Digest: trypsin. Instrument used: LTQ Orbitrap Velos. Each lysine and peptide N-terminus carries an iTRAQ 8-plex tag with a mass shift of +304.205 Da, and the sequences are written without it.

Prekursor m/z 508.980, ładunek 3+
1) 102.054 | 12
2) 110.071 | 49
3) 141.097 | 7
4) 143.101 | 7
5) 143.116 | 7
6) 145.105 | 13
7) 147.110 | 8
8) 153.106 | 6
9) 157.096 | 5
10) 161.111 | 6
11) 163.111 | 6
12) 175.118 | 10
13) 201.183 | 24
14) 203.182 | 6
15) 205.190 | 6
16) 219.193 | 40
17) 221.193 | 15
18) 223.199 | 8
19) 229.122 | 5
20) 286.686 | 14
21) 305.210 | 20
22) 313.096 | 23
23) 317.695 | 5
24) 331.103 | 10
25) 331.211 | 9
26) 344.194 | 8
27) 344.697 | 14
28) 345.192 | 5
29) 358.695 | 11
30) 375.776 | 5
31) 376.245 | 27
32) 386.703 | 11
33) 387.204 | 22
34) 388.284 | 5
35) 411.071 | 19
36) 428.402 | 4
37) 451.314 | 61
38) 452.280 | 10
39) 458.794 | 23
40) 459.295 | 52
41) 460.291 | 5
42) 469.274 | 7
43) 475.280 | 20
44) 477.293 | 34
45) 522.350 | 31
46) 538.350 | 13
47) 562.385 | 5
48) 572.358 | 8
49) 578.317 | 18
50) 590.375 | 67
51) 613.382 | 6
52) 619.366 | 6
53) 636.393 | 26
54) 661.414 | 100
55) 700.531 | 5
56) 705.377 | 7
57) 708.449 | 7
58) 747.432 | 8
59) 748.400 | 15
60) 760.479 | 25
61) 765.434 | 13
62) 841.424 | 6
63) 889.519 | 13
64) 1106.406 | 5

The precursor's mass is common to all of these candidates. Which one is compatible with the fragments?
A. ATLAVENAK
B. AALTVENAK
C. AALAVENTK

A, namely ATLAVENAK. b and y ions that find a matching peak: 10 for A, 8 for B and 2 for C.

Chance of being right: 0.99
Assignments:
mz,ion
102.054,imm. E
305.210,cleaved tag
376.245,b1
451.314,y1
477.293,b2
522.350,y2
562.385,a3
590.375,b3
619.366,y3-NH3
636.393,y3
661.414,b4
748.400,y4-NH3
760.479,b5
765.434,y4
889.519,b6